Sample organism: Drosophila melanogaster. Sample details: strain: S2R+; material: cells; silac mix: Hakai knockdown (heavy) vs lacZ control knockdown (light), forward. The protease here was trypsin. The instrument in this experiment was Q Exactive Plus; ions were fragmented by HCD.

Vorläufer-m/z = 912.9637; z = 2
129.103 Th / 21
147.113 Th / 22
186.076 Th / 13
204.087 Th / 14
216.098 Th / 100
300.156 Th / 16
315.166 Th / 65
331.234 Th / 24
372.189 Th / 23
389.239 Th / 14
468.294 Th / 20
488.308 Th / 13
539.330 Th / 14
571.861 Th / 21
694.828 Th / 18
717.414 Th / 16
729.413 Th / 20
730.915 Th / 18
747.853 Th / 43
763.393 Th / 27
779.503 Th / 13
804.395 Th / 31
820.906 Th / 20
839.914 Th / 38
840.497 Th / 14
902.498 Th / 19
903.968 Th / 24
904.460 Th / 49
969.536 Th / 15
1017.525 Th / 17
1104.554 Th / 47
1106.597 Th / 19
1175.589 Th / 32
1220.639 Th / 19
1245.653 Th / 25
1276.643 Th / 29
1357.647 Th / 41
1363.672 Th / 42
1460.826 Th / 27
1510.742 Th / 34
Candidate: AIDFSANHETSLAHLAK
ID confidence: 90%
Close rivals: nothing close
PTMs: none | Calculated mass: 1823.9166 Da | Precursor error: -2.1 ppm | Share of listed intensity explained: 42% | Bonds covered: 11 of 16 | Stretches of unproven order: A1-I2, F4-A6, T10-L12
Peak labels:
129.10 → y1-H2O
147.11 → y1
300.16 → b3
331.23 → y3
468.29 → y4
539.33 → y5
747.85 → b14++
763.39 → y14++
804.40 → b15++
820.91 → y15++
839.91 → b16++
840.50 → y8
903.97 → prec-H2O++
904.46 → prec-NH3++
969.54 → y9
1106.60 → y10
1220.64 → y11
1357.65 → b13